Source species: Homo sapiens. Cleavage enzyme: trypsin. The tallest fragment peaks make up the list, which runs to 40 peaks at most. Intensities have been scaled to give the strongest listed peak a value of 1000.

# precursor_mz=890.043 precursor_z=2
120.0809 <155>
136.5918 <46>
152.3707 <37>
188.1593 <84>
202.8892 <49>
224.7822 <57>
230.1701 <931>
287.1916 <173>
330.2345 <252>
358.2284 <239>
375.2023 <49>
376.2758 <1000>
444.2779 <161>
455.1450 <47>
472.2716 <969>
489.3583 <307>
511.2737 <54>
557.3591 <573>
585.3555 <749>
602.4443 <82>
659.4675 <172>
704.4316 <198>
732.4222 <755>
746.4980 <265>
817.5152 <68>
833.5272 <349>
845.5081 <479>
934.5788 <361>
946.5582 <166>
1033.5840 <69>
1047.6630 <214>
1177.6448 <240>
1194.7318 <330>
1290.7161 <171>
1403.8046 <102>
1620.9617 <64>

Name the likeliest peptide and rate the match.
(tmt)-GANIFLTSSGLIK(tmt) (confident)

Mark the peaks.
120.0809 imm F, 230.1701 tag ion, 287.1916 b1, 330.2345 a2, 358.2284 b2, 375.2023 int NIF, 376.2758 y1, 444.2779 a3, 472.2716 b3, 489.3583 y2, 557.3591 a4, 585.3555 b4, 602.4443 y3, 659.4675 y4, 704.4316 a5, 732.4222 b5, 746.4980 y5, 817.5152 a6, 833.5272 y6, 845.5081 b6, 934.5788 y7, 946.5582 b7, 1033.5840 b8, 1047.6630 y8, 1177.6448 b10, 1194.7318 y9, 1290.7161 b11, 1403.8046 b12

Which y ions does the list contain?
y1, y2, y3, y4, y5, y6, y7, y8 and y9.

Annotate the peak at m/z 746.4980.
At m/z 746.4980: y5, corresponding to the last 5 residues (SGLIK), charge 1+.